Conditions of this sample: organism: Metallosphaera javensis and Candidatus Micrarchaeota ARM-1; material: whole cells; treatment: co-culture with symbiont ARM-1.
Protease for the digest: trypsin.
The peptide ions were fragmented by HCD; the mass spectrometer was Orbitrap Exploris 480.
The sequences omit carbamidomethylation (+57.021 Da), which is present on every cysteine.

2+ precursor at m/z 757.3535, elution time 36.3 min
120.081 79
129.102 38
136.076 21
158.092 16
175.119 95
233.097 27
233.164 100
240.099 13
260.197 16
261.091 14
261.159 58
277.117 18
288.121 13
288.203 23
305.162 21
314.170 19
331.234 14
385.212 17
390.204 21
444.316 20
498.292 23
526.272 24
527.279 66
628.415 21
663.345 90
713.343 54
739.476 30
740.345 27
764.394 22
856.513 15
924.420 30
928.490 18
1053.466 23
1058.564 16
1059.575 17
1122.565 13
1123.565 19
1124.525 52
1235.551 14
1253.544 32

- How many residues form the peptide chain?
  12 residues in total.

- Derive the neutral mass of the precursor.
  Multiplying (m/z − 1.00728) by 2 gives a neutral mass of 1512.692 Da.

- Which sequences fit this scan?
  1. LFEAECTPYQQK 99%

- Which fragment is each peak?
  120.081 [F immonium], 129.102 [y1-H2O], 136.076 [Y immonium], 233.164 [a2], 261.159 [b2], 277.117 [internal FE], 390.204 [b3], 663.345 [y5], 764.394 [y6], 924.420 [y7], 1053.466 [y8], 1253.544 [y10]

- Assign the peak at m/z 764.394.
  m/z 764.394 is due to y6, that is, the last 6 residues (TPYQQK), charge 1+.

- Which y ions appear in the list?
  y5, y6, y7, y8 and y10.

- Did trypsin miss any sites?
  No missed sites.

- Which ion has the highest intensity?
  The m/z 233.164 peak is a2, meaning the first 2 residues (LF), charge 1+, minus CO.